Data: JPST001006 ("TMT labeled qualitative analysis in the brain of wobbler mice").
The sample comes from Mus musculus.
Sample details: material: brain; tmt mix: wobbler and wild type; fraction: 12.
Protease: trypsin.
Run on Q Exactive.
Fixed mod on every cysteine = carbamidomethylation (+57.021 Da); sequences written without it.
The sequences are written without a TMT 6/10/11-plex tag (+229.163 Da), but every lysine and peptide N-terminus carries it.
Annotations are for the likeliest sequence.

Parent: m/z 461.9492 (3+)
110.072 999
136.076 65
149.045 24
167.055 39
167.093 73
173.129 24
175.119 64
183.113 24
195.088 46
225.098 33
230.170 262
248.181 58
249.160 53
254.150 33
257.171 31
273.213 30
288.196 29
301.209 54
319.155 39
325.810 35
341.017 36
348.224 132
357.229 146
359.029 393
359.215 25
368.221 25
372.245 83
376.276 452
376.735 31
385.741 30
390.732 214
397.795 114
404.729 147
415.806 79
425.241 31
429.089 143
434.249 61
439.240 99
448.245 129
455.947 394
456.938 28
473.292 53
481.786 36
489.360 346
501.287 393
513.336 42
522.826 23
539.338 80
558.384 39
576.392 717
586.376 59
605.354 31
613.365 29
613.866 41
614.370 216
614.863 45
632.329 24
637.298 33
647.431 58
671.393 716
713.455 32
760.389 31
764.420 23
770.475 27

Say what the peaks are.
- Imm-H, 110.072
- y3, 576.392
- b5, 671.393
- y1, 376.276
- parent-H2O+++, 455.947
- b3, 501.287
- y2, 489.360
- intact tag, 230.170
- b4, 614.370
- b6++, 404.729
- y4++, 357.229
- y4-H2O++, 348.224
- b7++, 448.245
- b7-H2O++, 439.240
- b2, 372.245
- internal GH-CO, 167.093
- a4, 586.376
- b1, 301.209
- a3, 473.292
- internal GH, 195.088
- y3-H2O, 558.384
- internal HS, 225.098
- y4, 713.455
- y5-H2O++, 376.735
- a1, 273.213
- y5++, 385.741
- y5, 770.475

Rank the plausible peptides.
AAELGHSLK
ID confidence: 99%

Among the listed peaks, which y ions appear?
y1, y2, y3, y4 and y5.